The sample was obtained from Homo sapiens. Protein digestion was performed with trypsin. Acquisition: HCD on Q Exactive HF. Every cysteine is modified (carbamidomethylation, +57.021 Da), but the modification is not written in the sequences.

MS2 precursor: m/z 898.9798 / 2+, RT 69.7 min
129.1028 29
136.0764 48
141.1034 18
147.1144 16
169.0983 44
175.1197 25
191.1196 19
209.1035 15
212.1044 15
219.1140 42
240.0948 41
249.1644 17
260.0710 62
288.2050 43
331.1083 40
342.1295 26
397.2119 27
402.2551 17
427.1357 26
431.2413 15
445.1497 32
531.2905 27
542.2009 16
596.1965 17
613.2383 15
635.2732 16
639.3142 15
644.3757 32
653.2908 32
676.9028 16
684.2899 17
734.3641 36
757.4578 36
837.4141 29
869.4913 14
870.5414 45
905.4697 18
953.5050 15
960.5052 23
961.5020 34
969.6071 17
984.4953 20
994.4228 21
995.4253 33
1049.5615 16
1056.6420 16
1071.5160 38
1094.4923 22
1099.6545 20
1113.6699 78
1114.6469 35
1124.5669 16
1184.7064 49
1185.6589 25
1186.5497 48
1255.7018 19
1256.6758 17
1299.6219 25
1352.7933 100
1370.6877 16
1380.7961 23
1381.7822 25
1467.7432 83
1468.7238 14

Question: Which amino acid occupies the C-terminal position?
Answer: That is arginine (R).

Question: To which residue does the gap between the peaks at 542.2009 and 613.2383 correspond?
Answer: The match is alanine (A): gap 71.0374, residue mass 71.0371.

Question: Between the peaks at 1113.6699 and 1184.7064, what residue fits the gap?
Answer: The step is 71.0365; alanine (A) has residue mass 71.0371 and matches it.

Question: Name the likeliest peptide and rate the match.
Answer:
1. [Formyl]-ACANPAAGSVILLENLR (prob. 0.90)

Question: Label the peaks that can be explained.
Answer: {"y1": 175.1197, "y2": 288.2050, "y4": 531.2905, "y5": 644.3757, "y6": 757.4578, "y7": 870.5414, "y8": 969.6071, "y9": 1056.6420, "y10": 1113.6699, "y11": 1184.7064, "y13": 1352.7933, "y13^2+": 676.9028, "b2": 260.0710, "b3": 331.1083, "b4": 445.1497, "b5": 542.2009, "b6": 613.2383, "b7": 684.2899, "b4-H2O": 427.1357}